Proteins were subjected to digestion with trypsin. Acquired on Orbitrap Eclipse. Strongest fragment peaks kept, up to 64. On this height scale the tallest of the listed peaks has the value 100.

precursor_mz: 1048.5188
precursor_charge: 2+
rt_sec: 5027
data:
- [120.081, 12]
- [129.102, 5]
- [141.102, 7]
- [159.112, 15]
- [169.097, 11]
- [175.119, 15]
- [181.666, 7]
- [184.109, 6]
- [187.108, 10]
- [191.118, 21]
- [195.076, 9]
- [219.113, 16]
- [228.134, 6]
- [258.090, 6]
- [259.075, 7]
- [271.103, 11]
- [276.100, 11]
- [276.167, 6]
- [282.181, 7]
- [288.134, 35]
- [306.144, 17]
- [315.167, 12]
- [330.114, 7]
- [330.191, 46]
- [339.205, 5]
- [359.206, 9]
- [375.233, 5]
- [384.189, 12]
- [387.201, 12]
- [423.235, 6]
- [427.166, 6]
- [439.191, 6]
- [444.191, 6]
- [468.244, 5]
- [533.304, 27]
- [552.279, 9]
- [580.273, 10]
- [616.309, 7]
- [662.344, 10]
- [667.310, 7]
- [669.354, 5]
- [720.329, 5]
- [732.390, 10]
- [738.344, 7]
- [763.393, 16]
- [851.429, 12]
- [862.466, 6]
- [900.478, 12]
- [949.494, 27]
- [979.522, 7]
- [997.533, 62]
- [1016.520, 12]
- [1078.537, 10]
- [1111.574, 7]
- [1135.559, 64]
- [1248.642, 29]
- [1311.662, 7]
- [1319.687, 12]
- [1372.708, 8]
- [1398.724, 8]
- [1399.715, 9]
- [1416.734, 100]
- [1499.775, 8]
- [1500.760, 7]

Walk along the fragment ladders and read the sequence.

The precursor at m/z 1048.5188, charge 2+, has a neutral mass of 2095.023 Da.

With water plus a proton (19.018) as the starting point, the y ladder from the C-terminus reads:
y1 175.119: +156.101 = R
y2 276.167: +101.048 = T
y3 375.233: +99.066 = V
y5 533.304: +158.071 = a gap (could be A + S, or G + T, in either order)
y6 662.344: +129.040 = E
y7 763.393: +101.049 = T
y8 862.466: +99.073 = V
y9 949.494: +87.028 = S
y10 1078.537: +129.043 = E
y11 1135.559: +57.022 = G
y12 1248.642: +113.083 = L/I
y13 1319.687: +71.045 = A
y14 1416.734: +97.047 = P
Going from the last y ion to the whole peptide (MH+): 679.30 = residues left unassigned

We read the b series from the N-terminus, starting from a proton (1.007):
b2 219.113: +218.106 = a gap (could be A + F, in either order)
b3 306.144: +87.031 = S

b 306.144 plus y 1416.734 differs from the neutral mass plus two protons by 374.16 = residues left unassigned

Together the steps give [gap 218.106]S[gap 374.16]PALGESVTE[gap 158.071]VTR, with each open stretch written as its mass. L is written for L/I.

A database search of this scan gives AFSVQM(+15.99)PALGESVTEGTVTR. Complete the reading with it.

AF weighs 218.106, for the gap of 218.106.
VQM(+15.99) weighs 374.162, for the gap of 374.16.
GT weighs 158.069, for the gap of 158.071.
Whole peptide: calculated 2095.026 Da, measured 2095.023.

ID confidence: 99%
Peak assignments: y1 = 175.119, y2 = 276.167, y3 = 375.233, y5 = 533.304, y6 = 662.344, y7 = 763.393, y8 = 862.466, y9 = 949.494, y10 = 1078.537, y11 = 1135.559, y12 = 1248.642, y13 = 1319.687, y14 = 1416.734, b2 = 219.113, b3 = 306.144, y12-NH3^2 = 616.309, y14-H2O = 1398.724, y14-NH3 = 1399.715, y15-CH4SO = 1499.775, b3-H2O = 288.134, b4-H2O = 387.201, a2 = 191.118, precursor-CH4SO^2 = 1016.520, int. PA-CO = 141.102, int. SV-CO = 159.112, int. PA = 169.097, int. SV = 187.108, int. VQ = 228.134, int. QM(+15.99) = 276.100, int. PAL = 282.181, int. SVQ = 315.167, int. PALG = 339.205, int. QM(+15.99)PA = 444.191, int. PALGE = 468.244, immonium F = 120.081
Further peaks fit a co-eluting peptide: SGGSIVSVVAENPPAGGAESAIK (2+), giving y8 = 732.390, y10 = 900.478, y11 = 997.533, y12 = 1111.574, y14 = 1311.662